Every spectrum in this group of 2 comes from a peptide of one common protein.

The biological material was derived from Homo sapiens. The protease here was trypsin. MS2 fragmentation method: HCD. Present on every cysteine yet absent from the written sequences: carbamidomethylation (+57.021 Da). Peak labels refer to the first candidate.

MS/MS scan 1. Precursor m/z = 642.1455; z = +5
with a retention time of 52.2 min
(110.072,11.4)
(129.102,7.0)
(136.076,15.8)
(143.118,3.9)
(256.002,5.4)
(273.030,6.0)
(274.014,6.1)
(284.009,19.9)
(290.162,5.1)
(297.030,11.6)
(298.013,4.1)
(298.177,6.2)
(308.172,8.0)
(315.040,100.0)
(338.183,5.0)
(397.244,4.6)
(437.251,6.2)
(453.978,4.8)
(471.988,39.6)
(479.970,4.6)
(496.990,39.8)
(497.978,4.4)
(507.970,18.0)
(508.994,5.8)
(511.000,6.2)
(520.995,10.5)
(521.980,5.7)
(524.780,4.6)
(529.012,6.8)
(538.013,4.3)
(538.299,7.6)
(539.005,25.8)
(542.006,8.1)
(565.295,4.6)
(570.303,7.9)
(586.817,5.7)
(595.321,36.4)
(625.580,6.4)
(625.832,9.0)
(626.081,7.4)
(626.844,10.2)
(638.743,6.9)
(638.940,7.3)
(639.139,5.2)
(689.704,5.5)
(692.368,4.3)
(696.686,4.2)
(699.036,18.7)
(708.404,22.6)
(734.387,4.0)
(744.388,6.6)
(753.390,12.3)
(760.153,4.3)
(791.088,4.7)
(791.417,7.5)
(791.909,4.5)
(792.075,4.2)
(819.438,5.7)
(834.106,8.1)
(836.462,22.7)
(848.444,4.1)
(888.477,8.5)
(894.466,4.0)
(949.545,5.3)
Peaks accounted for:
110.072,immonium H
136.076,immonium Y
143.118,a2
290.162,b3-H2O
308.172,b3
338.183,y2
437.251,y3
538.299,y4
570.303,b10++
595.321,y5
626.844,b11++
638.743,parent-NH3^5
638.940,parent-NH3^5 13C
639.139,parent-NH3^5 13C2
692.368,b12++
699.036,b18+++
708.404,y6
734.387,y12++
753.390,b19+++
791.088,b20+++
791.417,b20+++ 13C
791.909,y13++
819.438,y7-NH3
836.462,y7
848.444,y14++
949.545,y8
Likeliest peptide: GLHYDVQRAVLMKIDAFHYIQLGTVYR (0.99)

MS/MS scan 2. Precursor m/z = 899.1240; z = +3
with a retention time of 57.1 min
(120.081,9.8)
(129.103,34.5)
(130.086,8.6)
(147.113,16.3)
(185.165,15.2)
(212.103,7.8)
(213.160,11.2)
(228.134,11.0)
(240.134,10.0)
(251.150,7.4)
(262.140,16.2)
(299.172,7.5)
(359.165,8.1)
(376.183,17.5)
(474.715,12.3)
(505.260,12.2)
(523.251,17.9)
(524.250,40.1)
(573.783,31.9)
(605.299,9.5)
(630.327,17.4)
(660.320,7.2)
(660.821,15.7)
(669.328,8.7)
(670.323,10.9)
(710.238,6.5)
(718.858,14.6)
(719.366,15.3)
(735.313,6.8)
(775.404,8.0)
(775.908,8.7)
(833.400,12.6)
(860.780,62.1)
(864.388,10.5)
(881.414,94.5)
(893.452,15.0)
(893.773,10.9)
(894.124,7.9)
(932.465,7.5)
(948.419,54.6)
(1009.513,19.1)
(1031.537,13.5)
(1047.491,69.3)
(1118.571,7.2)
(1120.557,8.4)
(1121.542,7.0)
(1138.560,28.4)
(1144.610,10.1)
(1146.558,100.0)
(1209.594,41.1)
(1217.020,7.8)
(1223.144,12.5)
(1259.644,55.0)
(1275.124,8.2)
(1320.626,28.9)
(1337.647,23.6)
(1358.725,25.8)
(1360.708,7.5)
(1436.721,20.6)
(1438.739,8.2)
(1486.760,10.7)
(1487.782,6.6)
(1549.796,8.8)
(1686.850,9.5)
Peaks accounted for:
120.081,immonium F
129.103,y1-H2O
130.086,y1-NH3
147.113,y1
185.165,VI-CO internal
212.103,PN internal
213.160,VI internal
228.134,VQ internal
262.140,y2
299.172,VQA internal
376.183,y3
474.715,b7++
505.260,y8++
523.251,y4
524.250,b8++
573.783,b9++
605.299,y10++
630.327,b10++
660.320,y11-H2O++
660.821,y11-NH3++
669.328,y11++
670.323,y5
718.858,y12++
719.366,y12++ 13C
735.313,PNFFND internal
775.404,y13++
775.908,y13++ 13C
833.400,b6
860.780,y21+++
864.388,y7-NH3
881.414,y7
893.452,parent-NH3+++
948.419,b7
1009.513,y8
1047.491,b8
1118.571,a9
1120.557,y9-H2O
1138.560,y9
1146.558,b9
1209.594,y10
1259.644,b10
1275.124,b21++
1320.626,y11-NH3
1337.647,y11
1358.725,b11
1436.721,y12
1486.760,b12
1549.796,y13
1686.850,b14
Likeliest peptide: DWRDLFDVVIVQAEKPNFFNDK (0.99)

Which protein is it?
5'-nucleotidase domain-containing protein 3 (NT5DC3, Q86UY8).

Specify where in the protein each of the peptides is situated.
GLHYDVQRAVLMKIDAFHYIQLGTVYR (149-175), DWRDLFDVVIVQAEKPNFFNDK (317-338).

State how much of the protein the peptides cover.
They account for 49 of the protein's 548 residues (9%).